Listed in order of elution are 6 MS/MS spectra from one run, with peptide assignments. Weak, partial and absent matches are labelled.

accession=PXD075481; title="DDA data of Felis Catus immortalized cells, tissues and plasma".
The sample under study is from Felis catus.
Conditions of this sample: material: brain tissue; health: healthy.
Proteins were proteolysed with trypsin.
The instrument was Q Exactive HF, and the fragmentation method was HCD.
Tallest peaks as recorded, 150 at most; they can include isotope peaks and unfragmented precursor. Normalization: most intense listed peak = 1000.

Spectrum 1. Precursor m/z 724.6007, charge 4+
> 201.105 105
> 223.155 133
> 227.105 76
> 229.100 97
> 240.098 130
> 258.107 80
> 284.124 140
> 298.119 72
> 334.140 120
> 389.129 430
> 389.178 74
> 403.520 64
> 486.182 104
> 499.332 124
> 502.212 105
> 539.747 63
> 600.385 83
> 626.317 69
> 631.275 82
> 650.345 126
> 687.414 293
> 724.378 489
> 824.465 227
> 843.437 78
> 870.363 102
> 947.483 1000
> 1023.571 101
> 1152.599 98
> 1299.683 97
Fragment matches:
mz,ion
240.098,internal EGA-18
258.107,internal EGA
284.124,b3
334.140,internal FEG
389.129,internal SGED
486.182,internal PSGED
499.332,y4
600.385,y5
650.345,y12^2+
687.414,y6
824.465,y7
1023.571,y10
1152.599,y11
1299.683,y12
Candidate sequences:
1. GPEPSGEDQQQALEQFEGAAHSTPVRK via the M+2 peak: medium
Neutral mass: 2894.374 Da (M+2 peak)

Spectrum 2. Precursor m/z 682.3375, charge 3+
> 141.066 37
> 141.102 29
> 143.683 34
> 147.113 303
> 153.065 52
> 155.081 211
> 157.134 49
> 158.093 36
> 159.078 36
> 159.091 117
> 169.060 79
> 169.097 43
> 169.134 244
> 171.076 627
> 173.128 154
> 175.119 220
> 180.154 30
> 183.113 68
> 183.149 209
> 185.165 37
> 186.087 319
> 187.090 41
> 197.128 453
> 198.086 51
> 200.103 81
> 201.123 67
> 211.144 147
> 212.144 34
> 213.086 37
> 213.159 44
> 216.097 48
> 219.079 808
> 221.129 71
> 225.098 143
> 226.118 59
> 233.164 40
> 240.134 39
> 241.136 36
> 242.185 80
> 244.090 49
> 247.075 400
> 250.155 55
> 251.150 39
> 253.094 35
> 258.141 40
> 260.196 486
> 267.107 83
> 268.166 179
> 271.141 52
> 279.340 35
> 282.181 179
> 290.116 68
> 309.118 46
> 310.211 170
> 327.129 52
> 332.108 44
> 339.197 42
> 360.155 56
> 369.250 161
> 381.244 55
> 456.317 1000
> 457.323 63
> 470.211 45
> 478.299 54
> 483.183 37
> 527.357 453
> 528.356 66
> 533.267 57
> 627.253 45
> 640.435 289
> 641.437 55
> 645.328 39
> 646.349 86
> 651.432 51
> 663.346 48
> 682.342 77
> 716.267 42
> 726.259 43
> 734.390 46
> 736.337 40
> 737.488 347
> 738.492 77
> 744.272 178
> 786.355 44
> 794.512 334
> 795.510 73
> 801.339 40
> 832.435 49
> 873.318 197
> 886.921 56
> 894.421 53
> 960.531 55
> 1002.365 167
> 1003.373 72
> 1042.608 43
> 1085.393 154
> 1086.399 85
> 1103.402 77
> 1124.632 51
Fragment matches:
mz,ion
141.102,internal AP-28
147.113,y1
155.081,internal GP
169.097,internal AP
169.134,internal PV-28
183.149,internal PL-28
185.165,internal VI-28
197.128,internal PV
211.144,internal PL
213.159,internal VI
219.079,a2
225.098,internal SH
242.185,y2-18
247.075,b2
260.196,y2
267.107,internal HE
268.166,internal GPL
282.181,internal PLA
310.211,internal PVI
360.155,b3
369.250,y7^2+
456.317,y4
457.323,y4 M+1
478.299,internal PLAPV
483.183,internal SHEE
527.357,y5
528.356,y5 M+1
640.435,y6
641.437,y6 M+1
726.259,b6-18
737.488,y7
738.492,y7 M+1
744.272,b6
794.512,y8
795.510,y8 M+1
873.318,b7
1002.365,b8
1003.373,b8 M+1
1042.608,y10
1085.393,b9-18
1086.399,b9-18 M+1
1103.402,b9
Candidate sequences:
1. DMLC[Carbamidomethyl]SHEETFGPLAPVIK via the M+1 peak: high
Theoretical neutral mass: 2042.9805 Da; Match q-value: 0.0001; Neutral mass: 2043.991 Da (M+1 peak)

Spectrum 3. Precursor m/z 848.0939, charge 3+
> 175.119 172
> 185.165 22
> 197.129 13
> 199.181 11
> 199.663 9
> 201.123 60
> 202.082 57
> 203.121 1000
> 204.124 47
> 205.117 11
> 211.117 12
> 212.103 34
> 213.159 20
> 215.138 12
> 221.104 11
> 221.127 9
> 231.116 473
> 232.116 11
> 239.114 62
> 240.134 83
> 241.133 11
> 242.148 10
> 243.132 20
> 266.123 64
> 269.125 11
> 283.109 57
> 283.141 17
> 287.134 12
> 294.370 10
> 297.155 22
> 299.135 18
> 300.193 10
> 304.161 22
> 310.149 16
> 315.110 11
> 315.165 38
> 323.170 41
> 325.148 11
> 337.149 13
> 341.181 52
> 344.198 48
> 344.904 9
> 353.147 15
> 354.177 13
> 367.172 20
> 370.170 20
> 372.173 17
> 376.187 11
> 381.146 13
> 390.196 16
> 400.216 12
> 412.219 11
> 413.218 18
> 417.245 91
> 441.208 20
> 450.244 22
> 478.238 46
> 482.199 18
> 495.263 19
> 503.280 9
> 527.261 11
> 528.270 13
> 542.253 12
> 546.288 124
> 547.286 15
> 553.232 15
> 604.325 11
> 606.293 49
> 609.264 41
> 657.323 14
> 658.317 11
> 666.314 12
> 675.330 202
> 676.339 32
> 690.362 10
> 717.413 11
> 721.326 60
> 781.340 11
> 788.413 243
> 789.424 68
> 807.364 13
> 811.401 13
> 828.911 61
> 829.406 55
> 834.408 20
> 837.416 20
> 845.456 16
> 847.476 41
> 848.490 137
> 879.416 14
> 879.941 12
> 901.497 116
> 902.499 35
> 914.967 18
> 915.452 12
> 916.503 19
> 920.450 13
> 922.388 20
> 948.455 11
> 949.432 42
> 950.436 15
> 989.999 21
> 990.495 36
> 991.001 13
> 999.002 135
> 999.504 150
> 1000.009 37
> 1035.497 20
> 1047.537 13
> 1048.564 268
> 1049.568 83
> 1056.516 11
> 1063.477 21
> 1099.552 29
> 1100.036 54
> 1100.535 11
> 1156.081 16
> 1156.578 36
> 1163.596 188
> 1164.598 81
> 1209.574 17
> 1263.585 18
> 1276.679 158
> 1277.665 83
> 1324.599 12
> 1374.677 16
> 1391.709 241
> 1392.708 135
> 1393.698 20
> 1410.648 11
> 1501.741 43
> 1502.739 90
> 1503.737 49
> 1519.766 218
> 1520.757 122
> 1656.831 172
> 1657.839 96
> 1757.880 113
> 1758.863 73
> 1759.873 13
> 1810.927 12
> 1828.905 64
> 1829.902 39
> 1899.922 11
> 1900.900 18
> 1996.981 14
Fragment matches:
mz,ion
175.119,y1
185.165,internal VI-28
201.123,internal IS
202.082,internal SN
203.121,a2
204.124,a2 M+1
211.117,internal TH-28
212.103,internal NP
213.159,internal VI
215.138,internal IE-28
221.104,internal TH-18
231.116,b2
232.116,b2 M+1
239.114,internal TH
240.134,internal PAA
243.132,internal IE
266.123,internal HQ
283.141,internal NPA
287.134,y2-17
297.155,internal ISN-18
299.135,internal SNP
300.193,internal VIS
304.161,y2
310.149,internal ATH
315.165,internal ISN
341.181,internal PAAT
344.198,b3
354.177,internal NPAA
367.172,internal THQ
370.170,internal SNPA
372.173,internal IEE
376.187,internal IDF
400.216,y3-17
412.219,internal ISNP
413.218,b4-18
417.245,y3
478.238,internal PAATH
482.199,internal THQD
527.261,b5-18
546.288,y4
547.286,y4 M+1
657.323,y5-18
675.330,y5
676.339,y5 M+1
788.413,y6
789.424,y6 M+1
828.911,y13^2+
829.406,y13^2+ M+1
901.497,y7
902.499,y7 M+1
914.967,y15^2+
990.495,y17-17^2+
991.001,y17-17^2+ M+1
999.002,y17^2+
999.504,y17^2+ M+1
1000.009,y17^2+ M+2
1048.564,y8
1049.568,y8 M+1
1156.081,y20^2+
1156.578,y20^2+ M+1
1163.596,y9
1164.598,y9 M+1
1276.679,y10
1374.677,y11-17
1391.709,y11
1392.708,y11 M+1
1501.741,y12-18
1502.739,y12-17
1503.737,y12-17 M+1
1519.766,y12
1520.757,y12 M+1
1656.831,y13
1657.839,y13 M+1
1757.880,y14
1828.905,y15
1829.902,y15 M+1
1996.981,y17
Candidate sequences:
1. MVISNPAATHQDIDFLIEEIER via the M+1 peak: medium
2. MVISN[Deamidated]PAATHQDIDFLIEEIER: very low
A deamidated peptide is hard to tell from a heavier isotope of the unmodified one.
Neutral mass: 2541.260 Da (M+1 peak)

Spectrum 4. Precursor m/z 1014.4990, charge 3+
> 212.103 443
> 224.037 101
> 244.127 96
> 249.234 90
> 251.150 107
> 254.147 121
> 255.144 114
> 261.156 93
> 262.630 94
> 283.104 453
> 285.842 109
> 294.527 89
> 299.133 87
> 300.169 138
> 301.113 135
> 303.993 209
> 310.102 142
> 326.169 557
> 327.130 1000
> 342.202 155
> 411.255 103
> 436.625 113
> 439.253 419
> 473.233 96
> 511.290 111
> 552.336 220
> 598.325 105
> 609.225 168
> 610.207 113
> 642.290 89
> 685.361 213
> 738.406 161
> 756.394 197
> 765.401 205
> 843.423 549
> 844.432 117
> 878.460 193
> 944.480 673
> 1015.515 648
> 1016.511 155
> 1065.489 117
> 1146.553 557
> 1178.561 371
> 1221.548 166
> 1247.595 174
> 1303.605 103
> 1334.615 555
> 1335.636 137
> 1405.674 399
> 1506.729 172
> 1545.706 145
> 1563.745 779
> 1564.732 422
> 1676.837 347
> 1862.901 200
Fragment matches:
mz,ion
212.103,internal NP
244.127,y2-17
251.150,internal HL
261.156,y2
283.104,b3-18
300.169,internal LW
301.113,b3
326.169,internal DPI
327.130,internal PND
342.202,internal IDL
439.253,internal PIDL
511.290,y4
552.336,internal PIDLL
598.325,y5
609.225,b6-18
610.207,b6-17
685.361,y6
756.394,y7
843.423,y8
844.432,y8 M+1
944.480,y9
1065.489,b10
1146.553,y11
1178.561,b11
1247.595,y12
1334.615,y13
1405.674,y14
1506.729,y15
1545.706,y16-18
1563.745,y16
1676.837,y17
1862.901,y18
Candidate sequences:
1. EGNPNDPIDLLWLGTASTMATSASSHLNK via the M+1 peak: high
Theoretical neutral mass: 3039.4608 Da; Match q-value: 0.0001; Neutral mass: 3040.475 Da (M+1 peak)

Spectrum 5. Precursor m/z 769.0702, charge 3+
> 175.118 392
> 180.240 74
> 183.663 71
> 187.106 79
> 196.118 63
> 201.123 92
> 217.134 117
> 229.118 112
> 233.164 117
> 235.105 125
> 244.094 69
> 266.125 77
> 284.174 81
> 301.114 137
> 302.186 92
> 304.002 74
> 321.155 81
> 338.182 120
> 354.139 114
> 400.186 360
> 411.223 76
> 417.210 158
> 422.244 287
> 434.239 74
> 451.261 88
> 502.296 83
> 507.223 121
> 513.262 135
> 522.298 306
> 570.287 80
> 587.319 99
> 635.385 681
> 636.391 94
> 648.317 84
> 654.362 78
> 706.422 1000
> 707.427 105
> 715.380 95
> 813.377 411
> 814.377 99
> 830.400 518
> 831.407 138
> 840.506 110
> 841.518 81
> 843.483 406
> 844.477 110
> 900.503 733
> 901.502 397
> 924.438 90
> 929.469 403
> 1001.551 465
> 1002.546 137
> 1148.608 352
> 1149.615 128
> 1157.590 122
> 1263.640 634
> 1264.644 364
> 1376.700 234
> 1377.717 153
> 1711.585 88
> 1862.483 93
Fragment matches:
mz,ion
175.118,y1
201.123,internal DL-28
229.118,internal DL
244.094,internal QD
266.125,internal GHA
284.174,b2-18
301.114,internal GQD
302.186,b2
321.155,y2-17
338.182,y2
400.186,b3-17
417.210,b3
422.244,y7^2+
434.239,y3-17
451.261,y3
513.262,b4-17
522.298,y4
570.287,b5-17
587.319,b5
635.385,y5
636.391,y5 M+1
706.422,y6
707.427,y6 M+1
715.380,b6
813.377,b7-17
814.377,b7-17 M+1
830.400,b7
831.407,b7 M+1
843.483,y7
900.503,y8
901.502,y8 M+1
929.469,b8
1001.551,y9
1002.546,y9 M+1
1148.608,y10
1149.615,y10 M+1
1157.590,b10
1263.640,y11
1264.644,y11 M+1
Candidate sequences:
1. [Delta:H(2)C(2)]-KFDLGQDVIDFTGHALALYR: fairly high
Theoretical neutral mass: 2304.1903 Da; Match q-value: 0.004; Neutral mass: 2304.189 Da

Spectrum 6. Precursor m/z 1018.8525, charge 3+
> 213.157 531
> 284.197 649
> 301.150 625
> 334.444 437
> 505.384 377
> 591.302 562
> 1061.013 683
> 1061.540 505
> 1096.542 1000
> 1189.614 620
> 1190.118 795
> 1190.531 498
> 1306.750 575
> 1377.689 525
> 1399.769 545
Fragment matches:
mz,ion
213.157,internal VL
284.197,internal AVL
301.150,b3
591.302,y4
1096.542,y20^2+
1189.614,y22^2+
1190.118,y22^2+ M+1
1377.689,y12
Candidate sequences:
1. TAQFDISVASEIMAVLALTGSLEDMRER via the M+1 peak: low
Neutral mass: 3053.536 Da (M+1 peak)